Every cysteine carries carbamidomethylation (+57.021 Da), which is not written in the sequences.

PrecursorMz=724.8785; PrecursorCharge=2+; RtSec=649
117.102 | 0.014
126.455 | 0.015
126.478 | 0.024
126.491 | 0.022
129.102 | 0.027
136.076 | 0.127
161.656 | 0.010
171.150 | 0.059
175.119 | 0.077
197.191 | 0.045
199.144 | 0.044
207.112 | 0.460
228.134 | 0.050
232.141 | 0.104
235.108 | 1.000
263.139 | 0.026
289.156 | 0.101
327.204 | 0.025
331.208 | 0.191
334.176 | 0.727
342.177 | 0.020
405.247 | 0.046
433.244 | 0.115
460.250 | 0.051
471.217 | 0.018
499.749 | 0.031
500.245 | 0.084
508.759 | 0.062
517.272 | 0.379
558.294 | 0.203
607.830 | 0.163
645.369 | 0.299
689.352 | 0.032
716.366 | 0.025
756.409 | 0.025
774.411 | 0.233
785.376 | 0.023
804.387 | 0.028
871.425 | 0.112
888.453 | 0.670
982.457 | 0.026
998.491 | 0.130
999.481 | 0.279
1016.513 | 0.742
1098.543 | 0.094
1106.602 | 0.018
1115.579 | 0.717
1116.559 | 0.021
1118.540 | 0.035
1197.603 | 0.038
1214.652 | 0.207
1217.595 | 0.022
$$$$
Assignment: AYVVQNEKGEVGR
Confidence in the match: secure
Mods: none; Formula: C62H101N19O21; Intensity explained: 95%; Cleavages seen: 12 of 12; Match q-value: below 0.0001; Species: Sordaria macrospora; Order taken from the database: none
Assigned peaks:
235.108,b2
1016.513,y9
334.176,b3
1115.579,y10
888.453,y8
207.112,a2
517.272,y5
645.369,y6
999.481,y9-17
774.411,y7
1214.652,y11
558.294,y10(2+)
331.208,y3
607.830,y11(2+)
998.491,y9-18
136.076,imm. Y
433.244,b4
871.425,y8-17
232.141,y2
1098.543,y10-17
500.245,y5-17
175.119,y1
508.759,y9(2+)
171.150,VV-28 internal
460.250,y4
228.134,VQ internal
405.247,a4
199.144,VV internal
1118.540,b10
689.352,y12(2+)
499.749,y9-18(2+)
804.387,b7
263.139,YV internal
716.366,precursor-17(2+)
327.204,VVQ internal
342.177,VQN internal
471.217,VQNE internal

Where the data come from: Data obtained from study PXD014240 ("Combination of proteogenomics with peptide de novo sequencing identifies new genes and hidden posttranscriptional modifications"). Species: Sordaria macrospora. Conditions of this sample: strain: R19027 (wild type); genotype: wild type; genome: PRJNA391581; material: mycelium; time: 7 days; medium: BMM liquid medium; method: trypsin digestion, pH 8. Proteins were proteolysed with trypsin.